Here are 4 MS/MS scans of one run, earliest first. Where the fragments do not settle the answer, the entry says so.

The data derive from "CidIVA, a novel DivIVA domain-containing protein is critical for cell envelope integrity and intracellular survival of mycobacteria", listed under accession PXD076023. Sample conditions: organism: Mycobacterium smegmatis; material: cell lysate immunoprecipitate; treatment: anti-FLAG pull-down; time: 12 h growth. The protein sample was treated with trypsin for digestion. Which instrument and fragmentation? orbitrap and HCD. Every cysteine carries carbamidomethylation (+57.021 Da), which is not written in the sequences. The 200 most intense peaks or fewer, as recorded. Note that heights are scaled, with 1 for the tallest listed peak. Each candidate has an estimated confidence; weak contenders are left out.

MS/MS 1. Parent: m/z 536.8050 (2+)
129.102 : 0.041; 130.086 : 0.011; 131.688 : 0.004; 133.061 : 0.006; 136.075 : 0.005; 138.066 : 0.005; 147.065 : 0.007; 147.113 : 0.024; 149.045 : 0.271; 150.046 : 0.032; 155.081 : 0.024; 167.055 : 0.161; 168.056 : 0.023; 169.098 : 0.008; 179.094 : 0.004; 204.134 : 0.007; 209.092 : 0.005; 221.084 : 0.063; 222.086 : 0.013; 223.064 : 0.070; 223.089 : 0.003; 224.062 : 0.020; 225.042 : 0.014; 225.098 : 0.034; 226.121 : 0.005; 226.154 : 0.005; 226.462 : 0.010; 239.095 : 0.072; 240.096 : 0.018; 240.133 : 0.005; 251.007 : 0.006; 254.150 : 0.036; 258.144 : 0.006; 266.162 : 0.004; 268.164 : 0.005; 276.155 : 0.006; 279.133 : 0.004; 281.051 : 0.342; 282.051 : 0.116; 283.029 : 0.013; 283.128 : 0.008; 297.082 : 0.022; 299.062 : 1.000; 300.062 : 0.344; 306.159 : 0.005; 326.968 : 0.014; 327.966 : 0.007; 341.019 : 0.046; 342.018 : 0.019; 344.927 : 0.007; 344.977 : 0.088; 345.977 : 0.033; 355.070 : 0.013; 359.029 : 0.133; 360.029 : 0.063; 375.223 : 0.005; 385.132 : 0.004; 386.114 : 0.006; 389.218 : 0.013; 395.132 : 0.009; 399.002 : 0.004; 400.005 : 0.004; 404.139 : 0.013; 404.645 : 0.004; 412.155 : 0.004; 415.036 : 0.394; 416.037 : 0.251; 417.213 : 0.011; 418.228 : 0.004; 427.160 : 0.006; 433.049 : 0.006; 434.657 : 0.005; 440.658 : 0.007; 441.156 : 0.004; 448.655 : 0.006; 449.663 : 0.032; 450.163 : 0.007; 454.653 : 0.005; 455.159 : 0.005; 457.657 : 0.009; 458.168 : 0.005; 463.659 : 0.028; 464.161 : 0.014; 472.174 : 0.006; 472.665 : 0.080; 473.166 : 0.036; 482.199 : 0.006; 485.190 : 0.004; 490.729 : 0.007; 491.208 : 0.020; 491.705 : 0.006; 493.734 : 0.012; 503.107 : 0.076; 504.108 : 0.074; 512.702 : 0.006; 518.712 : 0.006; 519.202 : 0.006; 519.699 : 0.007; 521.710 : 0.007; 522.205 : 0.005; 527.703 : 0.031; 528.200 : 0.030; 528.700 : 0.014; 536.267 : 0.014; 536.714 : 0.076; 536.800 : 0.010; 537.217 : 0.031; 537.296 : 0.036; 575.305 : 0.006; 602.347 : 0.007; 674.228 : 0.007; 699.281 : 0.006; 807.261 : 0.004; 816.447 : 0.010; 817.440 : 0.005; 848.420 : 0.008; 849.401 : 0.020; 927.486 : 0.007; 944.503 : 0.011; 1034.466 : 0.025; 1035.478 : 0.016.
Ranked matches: {"KQDVLAAAEK": "60%"}
Peaks accounted for:
* 129.10 = y1-H2O
* 130.09 = y1-NH3
* 147.11 = y1
* 240.13 = b2-NH3
* 258.14 = y2-H2O
* 276.16 = y2
* 418.23 = y4
* 536.80 = precursor^2
* 602.35 = y6
* 816.45 = y8
* 927.49 = y9-NH3
* 944.50 = y9
Likely co-fragmented peptide: SHCIAEVEK [z=2] - b2 225.10, y3 375.22, b3 385.13, y5 575.31, y7 848.42

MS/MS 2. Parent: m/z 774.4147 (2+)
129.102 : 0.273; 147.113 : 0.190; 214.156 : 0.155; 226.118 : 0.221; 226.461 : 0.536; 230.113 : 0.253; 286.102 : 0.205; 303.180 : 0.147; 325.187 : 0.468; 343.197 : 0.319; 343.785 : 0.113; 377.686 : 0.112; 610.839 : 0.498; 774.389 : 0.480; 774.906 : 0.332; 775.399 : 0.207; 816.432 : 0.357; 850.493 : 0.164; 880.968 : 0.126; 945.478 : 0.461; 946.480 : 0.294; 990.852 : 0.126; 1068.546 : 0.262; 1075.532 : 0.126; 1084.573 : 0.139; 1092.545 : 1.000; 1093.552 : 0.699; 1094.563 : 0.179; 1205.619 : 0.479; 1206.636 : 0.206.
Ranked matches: {"ITQIFEGTNQIQR": "90%"}
Modifications: none
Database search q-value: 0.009
Peaks accounted for:
* 230.11 = internal TQ
* 303.18 = y2
* 325.19 = b3-H2O
* 343.20 = b3
* 816.43 = y7
* 945.48 = y8
* 946.48 = y8 isotope
* 1075.53 = y9-NH3
* 1092.55 = y9
* 1093.55 = y9 isotope
* 1094.56 = y9 2nd isotope
* 1205.62 = y10

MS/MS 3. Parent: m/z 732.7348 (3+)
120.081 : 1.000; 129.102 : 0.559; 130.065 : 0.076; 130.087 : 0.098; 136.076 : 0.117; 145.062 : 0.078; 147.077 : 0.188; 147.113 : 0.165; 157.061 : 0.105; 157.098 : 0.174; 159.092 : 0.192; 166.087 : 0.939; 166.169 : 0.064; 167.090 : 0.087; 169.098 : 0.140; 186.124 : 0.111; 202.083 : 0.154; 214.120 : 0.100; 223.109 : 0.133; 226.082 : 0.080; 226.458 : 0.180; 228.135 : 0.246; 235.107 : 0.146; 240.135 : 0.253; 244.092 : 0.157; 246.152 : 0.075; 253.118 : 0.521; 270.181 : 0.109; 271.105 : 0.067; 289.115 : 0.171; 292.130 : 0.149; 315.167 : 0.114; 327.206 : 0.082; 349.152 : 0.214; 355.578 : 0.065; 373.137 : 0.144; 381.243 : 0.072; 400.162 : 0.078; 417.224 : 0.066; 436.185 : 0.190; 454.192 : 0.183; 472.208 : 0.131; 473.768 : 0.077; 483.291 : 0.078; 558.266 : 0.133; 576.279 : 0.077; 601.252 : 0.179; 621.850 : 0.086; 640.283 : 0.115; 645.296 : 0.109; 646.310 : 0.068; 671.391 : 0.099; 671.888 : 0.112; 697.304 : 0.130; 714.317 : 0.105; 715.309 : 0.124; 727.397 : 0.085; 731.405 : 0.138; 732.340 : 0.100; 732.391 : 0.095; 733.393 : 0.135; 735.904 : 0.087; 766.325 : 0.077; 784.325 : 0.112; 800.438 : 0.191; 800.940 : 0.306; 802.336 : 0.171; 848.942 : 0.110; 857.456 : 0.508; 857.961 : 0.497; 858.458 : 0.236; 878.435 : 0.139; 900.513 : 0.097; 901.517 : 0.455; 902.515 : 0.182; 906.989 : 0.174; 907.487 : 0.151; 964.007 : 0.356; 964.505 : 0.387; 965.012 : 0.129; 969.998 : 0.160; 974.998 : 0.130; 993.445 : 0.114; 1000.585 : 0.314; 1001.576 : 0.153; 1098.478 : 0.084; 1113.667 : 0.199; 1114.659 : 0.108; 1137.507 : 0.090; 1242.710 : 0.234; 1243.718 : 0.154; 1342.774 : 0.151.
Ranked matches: {"GVINVNEEVEIVGIRPETTK": "99%"}
Modifications: none
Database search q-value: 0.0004
Peaks accounted for:
* 129.10 = a2
* 130.09 = y1-NH3
* 147.11 = y1
* 157.10 = b2
* 270.18 = b3
* 327.21 = internal VIN
* 373.14 = internal NEE
* 472.21 = internal VNEE
* 483.29 = b5
* 558.27 = y5-NH3
* 621.85 = y11^2
* 671.39 = y12^2
* 671.89 = y12^2 isotope
* 727.40 = y13-NH3^2
* 735.90 = y13^2
* 800.44 = y14^2
* 800.94 = y14^2 isotope
* 848.94 = y15-NH3^2
* 857.46 = y15^2
* 857.96 = y15^2 isotope
* 858.46 = y15^2 2nd isotope
* 901.52 = y8
* 902.52 = y8 isotope
* 906.99 = y16^2
* 907.49 = y16^2 isotope
* 964.01 = y17^2
* 964.51 = y17^2 isotope
* 965.01 = y17^2 2nd isotope
* 1000.59 = y9
* 1113.67 = y10
* 1242.71 = y11
* 1243.72 = y11 isotope

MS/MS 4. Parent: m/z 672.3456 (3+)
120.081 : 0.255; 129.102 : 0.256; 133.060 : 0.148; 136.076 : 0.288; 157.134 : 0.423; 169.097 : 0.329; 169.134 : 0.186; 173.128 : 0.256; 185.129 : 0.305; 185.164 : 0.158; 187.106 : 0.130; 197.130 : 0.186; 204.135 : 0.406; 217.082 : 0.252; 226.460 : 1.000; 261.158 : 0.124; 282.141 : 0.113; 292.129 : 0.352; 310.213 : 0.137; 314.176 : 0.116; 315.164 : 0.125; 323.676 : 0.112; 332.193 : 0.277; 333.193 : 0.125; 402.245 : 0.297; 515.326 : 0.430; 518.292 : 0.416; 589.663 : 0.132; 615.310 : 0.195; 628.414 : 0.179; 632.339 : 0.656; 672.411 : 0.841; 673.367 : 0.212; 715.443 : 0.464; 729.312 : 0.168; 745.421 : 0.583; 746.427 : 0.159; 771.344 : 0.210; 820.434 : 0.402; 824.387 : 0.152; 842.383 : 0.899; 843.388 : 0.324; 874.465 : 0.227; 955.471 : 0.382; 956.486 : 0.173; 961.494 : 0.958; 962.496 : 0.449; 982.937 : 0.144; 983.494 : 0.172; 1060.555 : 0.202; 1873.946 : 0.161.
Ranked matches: {"ALAEQEEAIVSELNSVQGK": "99%"}
Modifications: none
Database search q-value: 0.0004
Peaks accounted for:
* 129.10 = y1-H2O
* 157.13 = a2
* 185.13 = b2
* 187.11 = y2-NH3
* 204.14 = y2
* 217.08 = internal SE
* 315.16 = y3-NH3
* 332.19 = y3
* 333.19 = y3 isotope
* 518.29 = y5
* 615.31 = y6-NH3
* 632.34 = y6
* 745.42 = y7
* 746.43 = y7 isotope
* 771.34 = b7
* 824.39 = b8-H2O
* 842.38 = b8
* 843.39 = b8 isotope
* 874.47 = y8
* 955.47 = b9
* 961.49 = y9
* 962.50 = y9 isotope
* 1060.56 = y10